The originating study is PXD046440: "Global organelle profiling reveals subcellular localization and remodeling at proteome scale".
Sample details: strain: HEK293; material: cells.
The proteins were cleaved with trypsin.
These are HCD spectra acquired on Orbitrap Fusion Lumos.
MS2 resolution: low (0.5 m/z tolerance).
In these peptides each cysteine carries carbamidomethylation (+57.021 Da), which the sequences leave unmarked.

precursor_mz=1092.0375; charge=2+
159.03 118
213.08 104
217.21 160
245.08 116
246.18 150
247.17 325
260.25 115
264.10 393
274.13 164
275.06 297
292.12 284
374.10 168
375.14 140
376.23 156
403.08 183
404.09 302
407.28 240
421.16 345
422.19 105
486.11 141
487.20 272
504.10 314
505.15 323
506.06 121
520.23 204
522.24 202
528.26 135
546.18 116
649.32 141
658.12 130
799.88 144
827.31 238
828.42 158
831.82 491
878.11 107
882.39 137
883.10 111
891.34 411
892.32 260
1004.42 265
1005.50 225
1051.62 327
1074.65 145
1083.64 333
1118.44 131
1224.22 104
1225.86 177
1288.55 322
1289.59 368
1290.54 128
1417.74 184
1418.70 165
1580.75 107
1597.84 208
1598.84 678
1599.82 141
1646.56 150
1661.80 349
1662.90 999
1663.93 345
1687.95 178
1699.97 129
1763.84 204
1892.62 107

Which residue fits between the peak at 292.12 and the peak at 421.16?
The peaks are 129.04 apart, matching glutamate (E) with residue mass 129.04.

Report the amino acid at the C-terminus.
K, lysine.

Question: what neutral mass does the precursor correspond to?
2182.060 Da, which is the difference m/z − 1.00728 multiplied by 2.

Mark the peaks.
831.82 y14++ | 891.34 y7 | 264.10 a2 | 1661.80 y14 | 421.16 b3 | 505.15 b4-NH3 | 1288.55 y11 | 504.10 b4-H2O | 404.09 b3-NH3 | 275.06 b2-NH3 | 292.12 b2 | 1004.42 y8 | 892.32 y7 isotope | 407.28 y3 | 520.23 y4 | 522.24 b4 | 1417.74 y12 | 403.08 b3-H2O | 1418.70 y12 isotope | 274.13 b2-H2O | 1646.56 b14-NH3 | 649.32 y5 | 882.39 y15++ | 506.06 b4-NH3 isotope | 260.25 y2 | 422.19 b3 isotope

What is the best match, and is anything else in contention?
QYETPFEGNLINQEIM[Oxidation]LK
Conf.: confident, 99%
Other candidates: -

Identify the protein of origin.
Tyrosine-protein phosphatase non-receptor type 13 (PTPN13, Q12923, Homo sapiens), residues 464 to 481.

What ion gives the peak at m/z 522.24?
What appears at m/z 522.24 is b4, namely the first 4 residues (QYET), charge 1+.